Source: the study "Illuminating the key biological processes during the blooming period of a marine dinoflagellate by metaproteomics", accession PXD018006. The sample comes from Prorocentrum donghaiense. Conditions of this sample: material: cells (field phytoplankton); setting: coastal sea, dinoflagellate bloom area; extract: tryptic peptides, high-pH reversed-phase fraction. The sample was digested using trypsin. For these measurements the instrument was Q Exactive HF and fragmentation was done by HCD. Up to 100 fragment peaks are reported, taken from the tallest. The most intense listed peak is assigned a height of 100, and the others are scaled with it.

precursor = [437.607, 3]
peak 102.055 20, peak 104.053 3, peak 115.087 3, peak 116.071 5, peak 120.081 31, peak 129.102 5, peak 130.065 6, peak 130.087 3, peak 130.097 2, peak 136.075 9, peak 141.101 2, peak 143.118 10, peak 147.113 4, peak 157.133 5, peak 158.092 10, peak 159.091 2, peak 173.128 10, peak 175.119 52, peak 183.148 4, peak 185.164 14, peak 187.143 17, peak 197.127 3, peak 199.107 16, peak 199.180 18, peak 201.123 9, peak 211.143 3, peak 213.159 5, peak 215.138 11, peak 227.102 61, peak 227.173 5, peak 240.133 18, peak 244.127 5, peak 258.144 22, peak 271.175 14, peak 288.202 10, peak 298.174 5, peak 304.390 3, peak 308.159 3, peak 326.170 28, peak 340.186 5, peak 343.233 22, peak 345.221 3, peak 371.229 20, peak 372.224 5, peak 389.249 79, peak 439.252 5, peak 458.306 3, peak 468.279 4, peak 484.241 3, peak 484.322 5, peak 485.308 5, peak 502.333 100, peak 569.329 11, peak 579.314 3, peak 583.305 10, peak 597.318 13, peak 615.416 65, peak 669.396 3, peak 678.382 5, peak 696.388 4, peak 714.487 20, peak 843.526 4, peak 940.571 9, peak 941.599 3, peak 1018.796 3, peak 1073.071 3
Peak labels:
175.119 → y1 +R
288.202 → y2 +L
389.249 → y3 +T
502.333 → y4 +L
615.416 → y5 +L
714.487 → y6 +V
843.526 → y7 +E
940.571 → y8 +P
201.123 → b2 +LS
258.144 → b3 +G
371.229 → b4 +L
468.279 → b5 +P
597.318 → b6 +E
696.388 → b7 +V
158.092 → y1-17
271.175 → y2-17
372.224 → y3-17
484.322 → y4-18
485.308 → y4-17
240.133 → b3-18
579.314 → b6-18
678.382 → b7-18
173.128 → a2
343.233 → a4
569.329 → a6
183.148 → int LP-28
185.164 → int VL-28
187.143 → int LT-28
197.127 → int LT-18
199.107 → int PE-28
199.180 → int LL-28
211.143 → int LP
213.159 → int VL
215.138 → int LT
227.102 → int PE
227.173 → int LL
308.159 → int PEV-18
326.170 → int PEV
340.186 → int LPE
439.252 → int LPEV
102.055 → imm. E
Best hit: LSGLPEVLLTLR
Match confidence: 99%
Modified residues: none; Molecular formula: C60H107N15O17; Backbone bonds with an ion: 10 of 11; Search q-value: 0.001